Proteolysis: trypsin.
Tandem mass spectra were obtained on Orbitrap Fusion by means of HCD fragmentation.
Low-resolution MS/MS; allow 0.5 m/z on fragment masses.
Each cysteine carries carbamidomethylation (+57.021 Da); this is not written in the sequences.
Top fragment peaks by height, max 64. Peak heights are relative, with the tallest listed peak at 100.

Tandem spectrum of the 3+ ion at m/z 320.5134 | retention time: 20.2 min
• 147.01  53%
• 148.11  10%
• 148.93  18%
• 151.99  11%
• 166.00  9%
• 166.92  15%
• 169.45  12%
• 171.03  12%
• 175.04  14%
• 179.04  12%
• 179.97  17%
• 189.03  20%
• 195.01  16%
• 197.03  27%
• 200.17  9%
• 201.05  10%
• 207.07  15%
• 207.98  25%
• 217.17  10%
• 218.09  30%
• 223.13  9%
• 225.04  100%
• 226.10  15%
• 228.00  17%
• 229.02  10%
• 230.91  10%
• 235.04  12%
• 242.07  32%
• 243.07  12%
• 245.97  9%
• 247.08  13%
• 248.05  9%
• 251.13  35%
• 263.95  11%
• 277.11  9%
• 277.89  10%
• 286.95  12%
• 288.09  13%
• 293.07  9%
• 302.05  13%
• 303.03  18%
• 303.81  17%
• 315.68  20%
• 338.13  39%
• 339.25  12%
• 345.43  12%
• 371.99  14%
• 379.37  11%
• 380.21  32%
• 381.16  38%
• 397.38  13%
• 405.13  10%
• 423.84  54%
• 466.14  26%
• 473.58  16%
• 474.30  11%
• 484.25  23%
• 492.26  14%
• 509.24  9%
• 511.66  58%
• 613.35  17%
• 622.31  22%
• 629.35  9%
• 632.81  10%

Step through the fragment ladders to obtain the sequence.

Precursor at m/z 320.5134 and 3+, hence neutral mass 958.518 Da.

y series, reading in from the C-terminus, initial value water plus a proton (19.018):
y1 147.01: +127.99 = K/Q
y2 218.09: +71.08 = A
y3 381.16: +163.07 = Y
y4 509.24: +128.08 = K/Q
y5 622.31: +113.07 = L/I
The gap from the last y ion to the whole peptide (MH+) is 337.22, which corresponds to residues left unassigned

b ladder as read from the N-terminus, with a proton (1.007) as the base:
b2 201.05: +200.04 = a gap that fits A + E, or L/I + S, or T + V (order open)
b3 338.13: +137.08 = H

Putting the steps together: <200.04>HL(K/Q)YA(K/Q). This is not a full sequence. Read L as L or I.

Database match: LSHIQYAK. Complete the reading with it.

200.04: LS, 200.116 by calculation
Peptide mass: 958.524 Da (calculated).

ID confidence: 90%
Peak labels: [(147.01, "y1+"), (201.05, "b2+"), (218.09, "y2+"), (338.13, "b3+"), (380.21, "y6++"), (381.16, "y3+"), (423.84, "y7++"), (509.24, "y4+"), (622.31, "y5+")]